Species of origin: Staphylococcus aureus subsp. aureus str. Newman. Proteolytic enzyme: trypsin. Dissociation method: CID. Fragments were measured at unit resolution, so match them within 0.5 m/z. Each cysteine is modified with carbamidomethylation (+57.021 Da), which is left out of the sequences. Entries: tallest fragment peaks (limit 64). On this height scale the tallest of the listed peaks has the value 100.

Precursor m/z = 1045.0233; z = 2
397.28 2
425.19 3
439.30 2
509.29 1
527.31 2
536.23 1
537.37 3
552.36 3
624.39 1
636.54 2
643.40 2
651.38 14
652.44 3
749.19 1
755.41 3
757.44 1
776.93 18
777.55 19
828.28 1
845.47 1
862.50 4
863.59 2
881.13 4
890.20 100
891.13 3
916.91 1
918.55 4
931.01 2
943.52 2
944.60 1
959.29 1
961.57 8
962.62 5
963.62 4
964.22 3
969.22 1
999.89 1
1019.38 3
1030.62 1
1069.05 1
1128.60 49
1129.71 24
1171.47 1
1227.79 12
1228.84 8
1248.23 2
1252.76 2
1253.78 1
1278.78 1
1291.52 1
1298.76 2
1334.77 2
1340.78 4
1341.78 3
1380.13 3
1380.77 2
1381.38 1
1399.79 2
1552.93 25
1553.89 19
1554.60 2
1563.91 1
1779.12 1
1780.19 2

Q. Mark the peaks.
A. 527.31 y4, 755.41 y6 +ID, 918.55 y7 +Y, 1128.60 y9 +PL, 1227.79 y10 +V, 1340.78 y11 +I, 1552.93 y13 +PD, 776.93 y13++, 890.20 y15++ +PE, 537.37 b4, 862.50 b7 +PDI, 961.57 b8 +V, 1334.77 b11 +PLY, 881.13 y15-H2O++, 863.59 b7 isotope, 962.62 b8 isotope, 1129.71 y9 isotope, 1228.84 y10 isotope, 1341.78 y11 isotope, 1553.89 y13 isotope

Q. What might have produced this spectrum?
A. YFPEPDIVPLYIDDAWK[+8.0142]
Match probability: 0.99

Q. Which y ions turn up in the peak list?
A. y4, y6, y7, y9, y10, y11, y13 and y15.